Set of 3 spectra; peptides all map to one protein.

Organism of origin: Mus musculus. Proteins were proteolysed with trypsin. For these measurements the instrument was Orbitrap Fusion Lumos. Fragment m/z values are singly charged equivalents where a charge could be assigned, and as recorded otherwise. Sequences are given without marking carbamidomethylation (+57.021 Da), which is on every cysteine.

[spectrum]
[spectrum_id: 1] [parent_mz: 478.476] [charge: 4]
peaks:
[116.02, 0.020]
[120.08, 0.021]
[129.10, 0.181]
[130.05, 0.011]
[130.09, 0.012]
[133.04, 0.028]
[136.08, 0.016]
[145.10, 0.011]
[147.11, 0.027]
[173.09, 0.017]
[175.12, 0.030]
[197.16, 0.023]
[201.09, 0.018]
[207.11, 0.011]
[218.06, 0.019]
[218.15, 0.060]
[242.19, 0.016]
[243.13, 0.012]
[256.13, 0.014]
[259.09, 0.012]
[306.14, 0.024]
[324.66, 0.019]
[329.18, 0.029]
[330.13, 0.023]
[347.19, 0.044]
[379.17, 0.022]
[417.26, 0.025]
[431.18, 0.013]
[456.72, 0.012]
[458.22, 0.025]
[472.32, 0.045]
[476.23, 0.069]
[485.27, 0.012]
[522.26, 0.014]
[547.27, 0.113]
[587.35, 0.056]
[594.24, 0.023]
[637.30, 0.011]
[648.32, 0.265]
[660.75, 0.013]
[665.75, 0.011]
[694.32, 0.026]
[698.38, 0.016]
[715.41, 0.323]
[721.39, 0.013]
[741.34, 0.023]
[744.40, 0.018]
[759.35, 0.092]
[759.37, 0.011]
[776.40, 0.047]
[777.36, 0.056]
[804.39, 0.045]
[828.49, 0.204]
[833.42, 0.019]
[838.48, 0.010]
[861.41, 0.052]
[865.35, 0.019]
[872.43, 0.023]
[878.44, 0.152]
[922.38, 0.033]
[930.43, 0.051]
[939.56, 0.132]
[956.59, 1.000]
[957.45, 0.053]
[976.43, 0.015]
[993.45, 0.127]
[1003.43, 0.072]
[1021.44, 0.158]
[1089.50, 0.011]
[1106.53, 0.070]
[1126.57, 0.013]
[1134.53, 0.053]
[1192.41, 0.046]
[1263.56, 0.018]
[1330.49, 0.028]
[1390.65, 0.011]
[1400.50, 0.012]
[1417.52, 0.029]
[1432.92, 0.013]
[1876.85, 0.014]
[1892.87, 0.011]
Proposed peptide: KKM(ox)EDGVGCLETAEEAK [confident, 99%]
Interpreted peaks: y6 at 648.32 | b2^2 at 129.10 | b9 at 1021.44 | a9 at 993.45 | y5 at 547.27 | y7-18 at 759.35 | b9-18 at 1003.43 | a10 at 1106.53 | y4 at 476.23 | y2 at 218.15 | y7 at 777.36 | b9-64 at 957.45 | b10 at 1134.53 | b8 at 861.41 | a7 at 776.40 | b7 at 804.39 | y3 at 347.19 | y3-18 at 329.18 | Imm-C(cam) at 133.04 | y1 at 147.11 | y4-18 at 458.22 | internal AEE at 330.13 | y8-18 at 872.43 | a8 at 833.42 | y6^2 at 324.66 | b11 at 1263.56 | internal ETAE at 431.18 | y1-17 at 130.09

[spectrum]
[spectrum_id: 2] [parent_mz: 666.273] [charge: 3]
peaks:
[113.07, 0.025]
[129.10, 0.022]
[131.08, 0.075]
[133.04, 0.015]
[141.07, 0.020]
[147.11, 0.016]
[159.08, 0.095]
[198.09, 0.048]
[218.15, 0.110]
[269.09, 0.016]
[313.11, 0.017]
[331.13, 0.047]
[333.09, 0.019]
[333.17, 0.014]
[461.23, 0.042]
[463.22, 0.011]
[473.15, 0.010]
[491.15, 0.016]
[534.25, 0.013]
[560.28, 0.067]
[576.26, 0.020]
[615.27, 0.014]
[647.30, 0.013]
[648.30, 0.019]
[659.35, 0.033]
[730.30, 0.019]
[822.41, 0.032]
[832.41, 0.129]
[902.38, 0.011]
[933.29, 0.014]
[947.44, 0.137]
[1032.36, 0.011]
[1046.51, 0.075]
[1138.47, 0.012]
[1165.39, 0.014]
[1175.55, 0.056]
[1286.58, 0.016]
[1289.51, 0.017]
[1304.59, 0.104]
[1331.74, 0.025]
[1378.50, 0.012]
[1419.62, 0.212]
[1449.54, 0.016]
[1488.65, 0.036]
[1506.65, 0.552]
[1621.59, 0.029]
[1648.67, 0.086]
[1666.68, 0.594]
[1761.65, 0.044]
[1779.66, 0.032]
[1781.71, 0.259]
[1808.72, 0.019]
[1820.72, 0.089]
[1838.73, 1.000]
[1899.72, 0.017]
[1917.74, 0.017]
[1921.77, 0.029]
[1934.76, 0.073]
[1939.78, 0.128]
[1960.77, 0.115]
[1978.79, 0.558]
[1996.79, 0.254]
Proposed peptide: GTGDCSDEEVDGKADGADAK [confident, 99%]
Interpreted peaks: y18 at 1838.73 | y16 at 1666.68 | y15 at 1506.65 | y17 at 1781.71 | prec at 1996.79 | y14 at 1419.62 | y10 at 947.44 | y9 at 832.41 | y19 at 1939.78 | y2 at 218.15 | y13 at 1304.59 | b2 at 159.08 | y18-18 at 1820.72 | y16-18 at 1648.67 | y11 at 1046.51 | a2 at 131.08 | y12 at 1175.55 | b3-18 at 198.09 | b4 at 331.13 | b18-18 at 1761.65 | y5 at 461.23 | y15-18 at 1488.65 | b18 at 1779.66 | y19-18 at 1921.77 | y1-18 at 129.10 | b2-18 at 141.07 | y6 at 576.26 | internal GDC at 333.09 | b4-18 at 313.11 | y1 at 147.11 | y13-18 at 1286.58 | b5 at 491.15 | Imm-C(cam) at 133.04 | y3 at 333.17 | b9-18 at 933.29 | b11 at 1165.39 | y7 at 647.30 | b10-18 at 1032.36 | b5-18 at 473.15

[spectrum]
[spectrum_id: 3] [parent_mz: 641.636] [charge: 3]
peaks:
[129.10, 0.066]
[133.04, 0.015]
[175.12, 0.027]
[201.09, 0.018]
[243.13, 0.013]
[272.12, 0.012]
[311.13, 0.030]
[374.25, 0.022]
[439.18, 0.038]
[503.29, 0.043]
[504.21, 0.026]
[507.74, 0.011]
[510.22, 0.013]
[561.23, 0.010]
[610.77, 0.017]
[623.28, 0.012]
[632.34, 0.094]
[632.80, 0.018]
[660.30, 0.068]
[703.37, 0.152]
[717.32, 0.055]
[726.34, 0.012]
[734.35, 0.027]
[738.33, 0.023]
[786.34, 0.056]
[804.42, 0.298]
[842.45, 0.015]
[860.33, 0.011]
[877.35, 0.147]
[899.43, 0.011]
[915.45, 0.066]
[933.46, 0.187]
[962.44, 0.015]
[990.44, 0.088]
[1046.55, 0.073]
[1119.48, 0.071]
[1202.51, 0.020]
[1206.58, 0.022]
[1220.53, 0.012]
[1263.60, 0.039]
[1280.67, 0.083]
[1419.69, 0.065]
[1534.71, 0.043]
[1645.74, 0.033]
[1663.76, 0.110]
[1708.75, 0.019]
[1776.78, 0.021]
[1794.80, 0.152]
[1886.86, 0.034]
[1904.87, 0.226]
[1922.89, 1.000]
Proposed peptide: KMEDGVGCLETAEEAKR [confident, 99%]
Interpreted peaks: prec at 1922.89 | y7 at 804.42 | y8 at 933.46 | y16 at 1794.80 | y6 at 703.37 | b8 at 877.35 | y15 at 1663.76 | b9 at 990.44 | y9 at 1046.55 | b10 at 1119.48 | b6 at 660.30 | y8-18 at 915.45 | y13 at 1419.69 | b7 at 717.32 | y4 at 503.29 | y14 at 1534.71 | y11 at 1263.60 | b8^2 at 439.18 | y15-18 at 1645.74 | y1 at 175.12 | b4 at 504.21 | y3 at 374.25 | y10 at 1206.58 | y16-18 at 1776.78 | b11-18 at 1202.51 | internal AE at 201.09 | b11^2 at 610.77 | Imm-C(cam) at 133.04 | a9 at 962.44 | internal LE at 243.13 | internal DGV at 272.12 | b11 at 1220.53 | b8-17 at 860.33 | b5 at 561.23

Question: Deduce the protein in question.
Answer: Myosin-9 (Myh9, Q8VDD5).